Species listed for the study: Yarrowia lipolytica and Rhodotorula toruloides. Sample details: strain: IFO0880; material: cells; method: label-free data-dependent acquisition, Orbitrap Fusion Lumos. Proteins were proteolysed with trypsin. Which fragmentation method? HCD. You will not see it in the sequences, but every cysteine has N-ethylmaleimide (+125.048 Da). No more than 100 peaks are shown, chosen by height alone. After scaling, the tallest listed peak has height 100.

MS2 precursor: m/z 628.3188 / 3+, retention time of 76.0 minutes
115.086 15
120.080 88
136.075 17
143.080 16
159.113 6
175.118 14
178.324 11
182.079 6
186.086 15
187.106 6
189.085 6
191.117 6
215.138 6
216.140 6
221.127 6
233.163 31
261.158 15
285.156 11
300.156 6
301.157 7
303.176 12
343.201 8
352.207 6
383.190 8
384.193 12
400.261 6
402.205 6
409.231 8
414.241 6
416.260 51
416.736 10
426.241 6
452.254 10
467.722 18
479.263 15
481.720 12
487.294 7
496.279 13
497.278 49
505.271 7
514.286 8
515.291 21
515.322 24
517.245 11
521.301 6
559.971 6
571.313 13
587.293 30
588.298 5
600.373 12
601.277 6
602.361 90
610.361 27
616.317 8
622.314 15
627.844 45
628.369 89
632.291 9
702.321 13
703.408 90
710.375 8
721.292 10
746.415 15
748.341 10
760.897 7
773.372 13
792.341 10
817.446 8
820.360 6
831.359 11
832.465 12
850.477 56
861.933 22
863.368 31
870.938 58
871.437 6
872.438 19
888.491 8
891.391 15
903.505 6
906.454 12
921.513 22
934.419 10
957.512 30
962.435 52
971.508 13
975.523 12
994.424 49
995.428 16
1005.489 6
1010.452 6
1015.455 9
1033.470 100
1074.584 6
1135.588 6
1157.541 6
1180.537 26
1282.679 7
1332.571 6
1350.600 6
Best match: AAGYTHFDVAFTSVLQR, 0.99
PTMs: none; Chemical formula: C86H127N23O25; Matched intensity: 53%; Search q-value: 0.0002; Precursor neutral mass: 1881.935 Da
Fragment annotation: a2 = 115.086, imm(F) = 120.080, imm(Y) = 136.075, b2 = 143.080, internal SV-28 = 159.113, y1 = 175.118, internal SV = 187.106, internal TS = 189.085, y2 = 303.176, y6-18^2 = 343.201, y6^2 = 352.207, y3 = 416.260, y7-18^2 = 416.736, y8-18^2 = 452.254, b9^2 = 481.720, y4 = 515.322, b10^2 = 517.245, b6 = 601.277, y5 = 602.361, prec-18^3 = 622.314, b12-18^2 = 632.291, y6 = 703.408, y12^2 = 710.375, b7 = 748.341, y13^2 = 760.897, y7-18 = 832.465, y7 = 850.477, y15-18^2 = 861.933, b8 = 863.368, y15^2 = 870.938, y15^2 M+1 = 871.437, y8-18 = 903.505, y16^2 = 906.454, y8 = 921.513, b9 = 962.435, b10-18 = 1015.455, b10 = 1033.470, b11 = 1180.537, y11 = 1282.679, b13-18 = 1350.600